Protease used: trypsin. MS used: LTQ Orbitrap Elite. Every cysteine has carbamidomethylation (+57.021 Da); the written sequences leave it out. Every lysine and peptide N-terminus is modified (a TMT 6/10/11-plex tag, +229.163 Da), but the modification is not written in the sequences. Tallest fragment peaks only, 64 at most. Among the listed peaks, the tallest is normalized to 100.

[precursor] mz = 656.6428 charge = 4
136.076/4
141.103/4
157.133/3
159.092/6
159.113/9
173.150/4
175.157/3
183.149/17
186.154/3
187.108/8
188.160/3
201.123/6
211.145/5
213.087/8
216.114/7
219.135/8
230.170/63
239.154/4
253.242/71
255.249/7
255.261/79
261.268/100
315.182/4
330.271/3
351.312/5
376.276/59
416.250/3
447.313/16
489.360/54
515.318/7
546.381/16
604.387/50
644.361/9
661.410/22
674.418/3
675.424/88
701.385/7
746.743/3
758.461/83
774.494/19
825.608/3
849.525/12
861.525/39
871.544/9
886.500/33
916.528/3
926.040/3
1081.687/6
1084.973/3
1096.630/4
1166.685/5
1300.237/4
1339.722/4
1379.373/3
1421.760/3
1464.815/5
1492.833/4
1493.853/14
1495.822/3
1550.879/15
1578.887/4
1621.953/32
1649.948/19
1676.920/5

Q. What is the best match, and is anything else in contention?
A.
* KFDKN(+0.98)GDGVISVADLK: very high, 99%

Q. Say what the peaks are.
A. 376.28 is y1, 489.36 is y2, 604.39 is y3, 675.42 is y4, 774.49 is y5, 861.53 is y6, 849.53 is b3, 661.41 is b5^2, 1493.85 is b7, 1550.88 is b8, 1649.95 is b9, 916.53 is b11-H2O^2, 1621.95 is a9, 230.17 is intact tag

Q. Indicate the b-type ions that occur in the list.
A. b3, b5, b7, b8 and b9.